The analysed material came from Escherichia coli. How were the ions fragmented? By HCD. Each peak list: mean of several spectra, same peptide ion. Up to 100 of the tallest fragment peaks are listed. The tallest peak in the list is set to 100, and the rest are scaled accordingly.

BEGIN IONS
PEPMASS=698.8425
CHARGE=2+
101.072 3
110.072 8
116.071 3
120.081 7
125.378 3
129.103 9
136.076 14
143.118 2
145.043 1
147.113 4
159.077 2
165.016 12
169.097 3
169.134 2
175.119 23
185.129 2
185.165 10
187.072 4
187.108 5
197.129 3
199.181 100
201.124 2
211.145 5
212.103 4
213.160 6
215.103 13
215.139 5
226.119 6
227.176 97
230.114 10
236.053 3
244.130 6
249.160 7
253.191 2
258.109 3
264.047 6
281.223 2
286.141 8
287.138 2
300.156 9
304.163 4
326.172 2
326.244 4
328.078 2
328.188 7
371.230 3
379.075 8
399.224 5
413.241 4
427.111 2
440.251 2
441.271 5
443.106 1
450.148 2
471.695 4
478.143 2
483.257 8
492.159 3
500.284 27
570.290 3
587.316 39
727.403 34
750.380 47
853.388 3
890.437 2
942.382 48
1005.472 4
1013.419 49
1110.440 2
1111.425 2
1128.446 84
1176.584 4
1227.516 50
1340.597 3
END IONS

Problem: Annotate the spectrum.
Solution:
| m/z | ion |
|---|---|
| 175.12 | y1 |
| 304.16 | y2 |
| 500.28 | y4 |
| 587.32 | y5 |
| 750.38 | y6 |
| 227.18 | b2 |
| 326.24 | b3 |
| 441.27 | b4 |
| 287.14 | y2-17 |
| 483.26 | y4-17 |
| 570.29 | y5-17 |
| 199.18 | a2 |
| 159.08 | internal-DA-28 |
| 169.13 | internal-PV-28 |
| 185.17 | internal-LV-28 |
| 187.07 | internal-DA |
| 187.11 | internal-VD-28 |
| 197.13 | internal-PV |
| 213.16 | internal-LV |
| 215.10 | internal-VD |
| 286.14 | internal-VDA |
| 326.17 | internal-PVE |
| 328.19 | internal-LVD |
| 399.22 | internal-LVDA |
| 136.08 | immonium Y |

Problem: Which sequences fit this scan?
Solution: LLVDAC(diox)YSPVER
Estimated probability: 0.99

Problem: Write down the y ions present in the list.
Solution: y1, y2, y4, y5 and y6.

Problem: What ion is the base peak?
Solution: The signal at m/z 199.181 is annotated a2: the first 2 residues (LL), charge 1+, minus CO.

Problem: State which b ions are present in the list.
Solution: b2, b3 and b4.

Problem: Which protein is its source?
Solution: DNA-directed RNA polymerase subunit alpha (rpoA, P0A7Z4), residues 171 to 182.